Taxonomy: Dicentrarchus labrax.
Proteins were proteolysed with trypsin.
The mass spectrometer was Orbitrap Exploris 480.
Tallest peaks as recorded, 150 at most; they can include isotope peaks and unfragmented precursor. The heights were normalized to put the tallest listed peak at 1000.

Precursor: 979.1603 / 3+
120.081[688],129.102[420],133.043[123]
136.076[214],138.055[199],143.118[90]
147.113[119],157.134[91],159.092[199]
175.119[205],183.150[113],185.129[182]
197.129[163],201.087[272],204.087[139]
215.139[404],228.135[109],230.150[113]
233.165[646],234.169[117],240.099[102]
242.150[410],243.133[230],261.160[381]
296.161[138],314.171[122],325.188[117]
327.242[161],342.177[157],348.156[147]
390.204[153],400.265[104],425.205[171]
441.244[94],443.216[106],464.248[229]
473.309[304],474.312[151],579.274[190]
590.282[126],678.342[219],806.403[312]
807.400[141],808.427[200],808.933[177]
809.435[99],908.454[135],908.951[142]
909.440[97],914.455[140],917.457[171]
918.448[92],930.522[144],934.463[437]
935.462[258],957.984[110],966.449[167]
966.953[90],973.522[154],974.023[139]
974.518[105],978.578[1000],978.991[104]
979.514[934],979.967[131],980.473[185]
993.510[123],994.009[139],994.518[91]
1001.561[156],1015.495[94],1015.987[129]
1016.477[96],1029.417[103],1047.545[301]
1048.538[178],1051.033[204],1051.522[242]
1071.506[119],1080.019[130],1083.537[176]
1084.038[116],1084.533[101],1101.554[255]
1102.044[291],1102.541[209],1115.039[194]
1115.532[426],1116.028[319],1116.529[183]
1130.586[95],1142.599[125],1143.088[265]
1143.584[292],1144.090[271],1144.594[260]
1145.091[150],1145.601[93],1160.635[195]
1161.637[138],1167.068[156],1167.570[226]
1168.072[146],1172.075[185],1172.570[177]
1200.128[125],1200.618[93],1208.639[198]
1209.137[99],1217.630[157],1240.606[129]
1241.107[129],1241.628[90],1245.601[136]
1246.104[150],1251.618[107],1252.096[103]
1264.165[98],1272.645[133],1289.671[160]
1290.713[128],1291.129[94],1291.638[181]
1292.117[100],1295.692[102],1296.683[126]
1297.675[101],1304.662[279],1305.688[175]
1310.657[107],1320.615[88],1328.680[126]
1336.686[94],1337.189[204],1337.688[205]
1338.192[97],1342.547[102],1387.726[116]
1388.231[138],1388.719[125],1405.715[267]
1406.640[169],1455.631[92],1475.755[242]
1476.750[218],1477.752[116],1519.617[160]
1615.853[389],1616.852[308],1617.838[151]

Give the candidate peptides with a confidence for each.
LAGLTFMTN[+0.9840]ANANPLTSSEAC[+57.0215]TAVVRPK
Match probability: 0.95
Lower-ranked matches: none found

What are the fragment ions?
120.081,imm. F
129.102,y1-H2O
133.043,imm. C(cam)
147.113,y1
157.134,a2
185.129,b2
242.150,b3
325.188,int NPL
400.265,y3
808.427,y15 2+
808.933,y15 2+ isotope
809.435,y15 2+ 2nd isotope
930.522,y8
957.984,y18 2+
993.510,y19 2+
994.009,y19 2+ isotope
994.518,y19 2+ 2nd isotope
1001.561,y9
1051.033,y20 2+
1101.554,y21 2+
1130.586,y10
1167.068,y22 2+
1167.570,y22 2+ isotope
1168.072,y22 2+ 2nd isotope
1217.630,y11
1240.606,y23 2+
1241.107,y23 2+ isotope
1291.129,y24 2+
1291.638,y24 2+ isotope
1304.662,y12
1320.615,b13
1405.715,y13
1615.853,y15
1616.852,y15 isotope

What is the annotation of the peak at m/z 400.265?
The peak at m/z 400.265 is assigned to y3, which represents the last 3 residues (RPK), charge 1+.